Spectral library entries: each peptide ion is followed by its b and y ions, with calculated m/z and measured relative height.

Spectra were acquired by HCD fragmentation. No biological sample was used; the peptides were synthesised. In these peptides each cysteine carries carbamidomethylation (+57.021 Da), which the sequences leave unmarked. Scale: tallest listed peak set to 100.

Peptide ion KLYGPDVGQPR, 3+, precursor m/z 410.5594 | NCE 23
- 136.589:2 y2²⁺
- 175.119:2 y1
- 200.619:1 y3²⁺
- 229.130:3 y4²⁺
- 242.186:3 b2
- 272.172:33 y2
- 278.664:7 y5²⁺
- 280.166:1 b5²⁺
- 337.679:5 b6²⁺
- 384.704:4 y7²⁺
- 387.213:2 b7²⁺
- 400.230:15 y3
- 405.250:7 b3
- 413.214:3 y8²⁺
- 415.724:2 b8²⁺
- 457.252:100 y4
- 462.271:20 b4
- 479.753:1 b9²⁺
- 494.746:1 y9²⁺
- 556.320:14 y5
- 559.324:1 b5
- 671.347:9 y6
- 674.351:70 b6
- 768.400:1 y7
- 773.419:6 b7
- 825.421:1 y8
- 830.441:2 b8
- 958.499:1 b9

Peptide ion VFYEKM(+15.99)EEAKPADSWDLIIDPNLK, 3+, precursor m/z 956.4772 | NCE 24
- 147.113:6 y1
- 247.144:11 b2
- 260.197:7 y2
- 410.207:5 b3
- 471.293:100 y4
- 539.250:5 b4
- 586.320:15 y5
- 636.302:5 b10²⁺
- 667.345:4 b5
- 684.829:2 b11²⁺
- 699.404:25 y6
- 720.347:5 b12²⁺
- 777.861:16 b13²⁺
- 798.917:30 y14²⁺
- 812.488:18 y7
- 814.380:5 b6
- 821.377:6 b14²⁺
- 862.965:8 y15²⁺
- 898.483:12 y16²⁺
- 914.417:7 b15²⁺
- 971.930:20 b16²⁺
- 1027.526:6 y18²⁺
- 1028.472:18 b17²⁺
- 1040.599:14 y9
- 1072.466:9 b8
- 1085.014:13 b18²⁺
- 1101.043:7 y19²⁺
- 1141.556:4 b19²⁺
- 1143.503:14 b9
- 1199.070:42 b20²⁺
- 1226.678:7 y10
- 1229.612:3 y21²⁺
- 1271.598:13 b10
- 1304.617:4 b22²⁺
- 1311.144:4 y22²⁺
- 1313.710:9 y11
- 1428.737:4 y12
- 1596.827:13 y14

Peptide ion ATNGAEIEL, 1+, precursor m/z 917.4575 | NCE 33
- 173.092:25 b2
- 261.145:19 y2
- 287.135:20 b3
- 344.156:100 b4
- 415.194:65 b5
- 503.271:7 y4
- 544.236:87 b6
- 657.320:16 b7

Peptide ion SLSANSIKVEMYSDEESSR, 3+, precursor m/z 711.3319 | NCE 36
- 175.119:54 y1
- 201.123:80 b2
- 288.155:9 b3
- 349.183:33 y3
- 473.235:7 b5
- 478.226:40 y4
- 607.268:74 y5
- 722.295:40 y6
- 730.322:15 y12²⁺
- 809.327:100 y7
- 966.436:8 y17²⁺
- 972.391:59 y8
- 1103.431:51 y9
- 1232.474:74 y10
- 1331.542:58 y11
- 1459.637:35 y12

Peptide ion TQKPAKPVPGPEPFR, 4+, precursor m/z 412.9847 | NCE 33
- 175.119:25 y1
- 210.124:14 y3²⁺
- 228.134:1 b4²⁺
- 230.114:28 b2
- 251.154:2 b7³⁺
- 322.187:13 y2
- 323.171:6 y5²⁺
- 335.534:1 b10³⁺
- 358.208:2 b3
- 400.208:2 y7²⁺
- 419.240:100 y3
- 425.761:6 b8²⁺
- 455.261:1 b4
- 498.269:1 y9²⁺
- 502.798:44 b10²⁺
- 526.298:1 b5
- 548.283:8 y4
- 645.336:4 y5
- 702.357:4 y6
- 850.515:2 b8

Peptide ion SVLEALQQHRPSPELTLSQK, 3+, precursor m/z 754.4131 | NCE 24
- 147.113:24 y1
- 187.108:68 b2
- 275.171:8 y2
- 300.192:23 b3
- 362.203:13 y3
- 429.234:18 b4
- 475.287:5 y4
- 500.271:19 b5
- 550.303:11 y10²⁺
- 576.335:4 y5
- 581.820:62 b10²⁺
- 613.356:7 b6
- 628.354:32 y11²⁺
- 673.862:7 b12²⁺
- 689.419:4 y6
- 696.883:45 y12²⁺
- 741.414:7 b7
- 760.913:31 y13²⁺
- 824.942:55 y14²⁺
- 843.452:8 b15²⁺
- 869.473:6 b8
- 881.484:60 y15²⁺
- 893.976:10 b16²⁺
- 915.515:6 y8
- 917.003:90 y16²⁺
- 950.518:14 b17²⁺
- 981.524:90 y17²⁺
- 994.034:17 b18²⁺
- 1002.547:3 y9
- 1006.532:10 b9
- 1038.066:100 y18²⁺
- 1058.063:24 b19²⁺
- 1099.599:37 y10
- 1162.633:5 b10

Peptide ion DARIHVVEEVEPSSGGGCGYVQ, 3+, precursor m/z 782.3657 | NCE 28
- 147.076:100 y1
- 187.071:3 b2
- 246.145:37 y2
- 346.696:4 b6²⁺
- 396.230:3 b7²⁺
- 460.751:8 b8²⁺
- 525.272:35 b9²⁺
- 574.807:15 b10²⁺
- 593.315:6 b5
- 639.328:37 b11²⁺
- 692.384:11 b6
- 731.370:5 b13²⁺
- 791.452:11 b7
- 831.908:4 b16²⁺
- 860.418:7 b17²⁺
- 920.495:8 b8
- 940.434:8 b18²⁺
- 968.945:39 b19²⁺
- 1049.537:10 b9
- 1050.476:29 b20²⁺
- 1068.442:7 y11
- 1148.606:9 b10
- 1277.648:28 b11

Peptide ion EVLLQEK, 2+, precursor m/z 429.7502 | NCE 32
- 147.113:12 y1
- 229.118:14 b2
- 259.153:3 y4²⁺
- 276.155:32 y2
- 315.695:8 y5²⁺
- 342.202:1 b3
- 404.214:37 y3
- 517.298:100 y4
- 630.382:81 y5
- 729.451:3 y6

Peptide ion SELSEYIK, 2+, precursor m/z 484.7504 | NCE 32
- 147.113:18 y1
- 217.082:97 b2
- 260.197:19 y2
- 320.171:1 y5²⁺
- 330.166:15 b3
- 376.713:2 y6²⁺
- 417.198:1 b4
- 423.260:18 y3
- 552.303:11 y4
- 639.335:65 y5
- 709.304:1 b6
- 752.419:100 y6
- 881.461:5 y7

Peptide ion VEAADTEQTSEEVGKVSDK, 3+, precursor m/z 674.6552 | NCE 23
- 147.113:1 y1
- 229.118:32 b2
- 300.155:7 b3
- 349.172:1 y3
- 366.716:1 y7²⁺
- 371.193:3 b4
- 448.240:1 y4
- 486.219:1 b5
- 539.275:1 y10²⁺
- 587.267:1 b6
- 589.799:1 y11²⁺
- 633.357:1 y6
- 653.828:2 y12²⁺
- 718.349:3 y13²⁺
- 732.425:1 y7
- 768.873:6 y14²⁺
- 826.386:16 y15²⁺
- 861.468:1 y8
- 861.905:19 y16²⁺
- 897.424:100 y17²⁺
- 961.945:15 y18²⁺
- 1077.542:1 y10
- 1178.590:1 y11

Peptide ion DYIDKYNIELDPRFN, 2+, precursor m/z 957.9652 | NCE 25
- 279.098:6 b2
- 392.182:3 b3
- 436.230:1 y3
- 502.264:1 y8²⁺
- 507.209:3 b4
- 533.283:100 y4
- 634.314:1 b10²⁺
- 635.304:2 b5
- 648.310:4 y5
- 704.865:5 y11²⁺
- 761.394:3 y6
- 762.378:4 y12²⁺
- 798.367:7 b6
- 818.404:2 b13²⁺
- 818.920:4 y13²⁺
- 890.437:8 y7
- 891.938:3 b14²⁺
- 900.452:6 y14²⁺
- 912.410:3 b7
- 1003.521:3 y8
- 1025.494:5 b8
- 1117.564:6 y9
- 1154.536:2 b9
- 1267.620:2 b10
- 1280.627:5 y10
- 1382.647:12 b11